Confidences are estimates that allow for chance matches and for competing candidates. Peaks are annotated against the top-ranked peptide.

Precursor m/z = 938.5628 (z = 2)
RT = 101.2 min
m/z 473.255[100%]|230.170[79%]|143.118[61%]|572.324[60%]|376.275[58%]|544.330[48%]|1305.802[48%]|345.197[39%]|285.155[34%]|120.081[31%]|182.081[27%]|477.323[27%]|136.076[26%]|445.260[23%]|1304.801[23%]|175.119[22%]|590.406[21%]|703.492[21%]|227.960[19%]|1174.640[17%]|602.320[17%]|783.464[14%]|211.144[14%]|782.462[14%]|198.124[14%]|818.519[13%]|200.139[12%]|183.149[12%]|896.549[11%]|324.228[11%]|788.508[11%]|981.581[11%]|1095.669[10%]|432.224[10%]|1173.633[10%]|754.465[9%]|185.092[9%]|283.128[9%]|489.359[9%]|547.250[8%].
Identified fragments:
  376.275 y1 +K(tmt)
  477.323 y2 +T
  590.406 y3 +L
  703.492 y4 +I
  818.519 y5 +D
  981.581 y6 +Y
  1304.801 y9 +PIL
  345.197 b1 +(tmt)-D
  473.255 b2 +Q
  572.324 b3 +V
  782.462 b5 +PI
  1173.633 b8 +LYD
  445.260 a2
  544.330 a3
  754.465 a5
  183.149 int. PI-CO
  211.144 int. PI
  324.228 int. PIL
  602.320 int. PILYD
  136.076 imm(Y)
  230.170 intact tag
Match: (tmt)-DQVPILYDILTK(tmt)
Match probability: 0.99
Lower-ranked matches: none close
Monoisotopic mass: 1875.1123 Da; Backbone bonds with an ion: 10 of 11; Organism: Drosophila melanogaster; Order taken from the database: P4-I5

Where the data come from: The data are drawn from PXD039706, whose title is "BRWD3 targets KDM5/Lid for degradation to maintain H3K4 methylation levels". The sample analysed here came from Drosophila melanogaster. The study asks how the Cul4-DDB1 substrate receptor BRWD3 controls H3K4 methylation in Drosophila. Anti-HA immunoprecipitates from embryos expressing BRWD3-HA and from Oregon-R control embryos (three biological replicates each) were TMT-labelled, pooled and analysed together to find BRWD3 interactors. Conditions of this sample: material: embryos; time: 18-24 h after egg laying; extract: anti-HA immunoprecipitation; mixed conditions: BRWD3-HA IP and Oregon-R control IP, 3 replicates each. Digested with trypsin. Run on Orbitrap Fusion, fragmented with HCD.